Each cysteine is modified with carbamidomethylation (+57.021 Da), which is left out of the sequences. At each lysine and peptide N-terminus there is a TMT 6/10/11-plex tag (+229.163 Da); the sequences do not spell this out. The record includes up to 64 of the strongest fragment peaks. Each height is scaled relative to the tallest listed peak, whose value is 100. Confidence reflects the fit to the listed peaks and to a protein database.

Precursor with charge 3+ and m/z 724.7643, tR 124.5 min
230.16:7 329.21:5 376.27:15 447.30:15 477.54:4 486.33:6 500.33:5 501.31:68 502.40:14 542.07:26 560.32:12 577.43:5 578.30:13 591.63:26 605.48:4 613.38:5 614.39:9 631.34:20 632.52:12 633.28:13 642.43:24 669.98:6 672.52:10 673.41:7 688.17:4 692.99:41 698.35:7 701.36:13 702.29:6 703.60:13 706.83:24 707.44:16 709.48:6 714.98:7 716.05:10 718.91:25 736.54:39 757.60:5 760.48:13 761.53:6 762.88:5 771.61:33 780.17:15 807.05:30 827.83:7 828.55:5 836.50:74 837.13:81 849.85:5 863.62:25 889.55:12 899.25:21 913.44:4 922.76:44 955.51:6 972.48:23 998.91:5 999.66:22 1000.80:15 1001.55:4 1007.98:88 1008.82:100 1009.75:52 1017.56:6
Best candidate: VGDLSPKQEEALAK
How sure: 99%
Intensity explained: 47% | Backbone bonds with an ion: 12 of 13 | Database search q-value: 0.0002 | Protein match: SEC14-like protein 2 (Sec14l2, Q99MS0) | Position in protein: 5-18 | Organism: Rattus norvegicus | Neutral mass: 2171.271 Da | Order not fixed by the main ion series: G2-D3
Matched peaks: b1+ (329.21) | y1+ (376.27) | y2+ (447.30) | b3+ (501.31) | b3+ 13C (502.40) | y3+ (560.32) | b7++ (578.30) | y4-H2O+ (613.38) | b4+ (614.39) | y4+ (631.34) | b8++ (642.43) | y8++ (688.17) | b5+ (701.36) | b5+ 13C (702.29) | b9++ (706.83) | prec-H2O+++ (718.91) | y9++ (736.54) | y5+ (760.48) | y5+ 13C (761.53) | b10++ (771.61) | y10++ (780.17) | b11++ (807.05) | y11++ (836.50) | b12++ (863.62) | y6+ (889.55) | b13++ (899.25) | y13++ (922.76) | y7+ (1017.56)

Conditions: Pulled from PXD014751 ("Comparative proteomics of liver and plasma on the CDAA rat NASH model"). The sample was prepared from Rattus norvegicus. Sample details: strain: Han Wistar (RjHan:WI); time: 12 weeks on diet; diet: CDAA and CSAA animals mixed in one TMT plex. The proteins were cleaved with trypsin. Instrument and fragmentation method: Orbitrap Fusion Lumos, CID. Fragment tolerance: 0.5 m/z.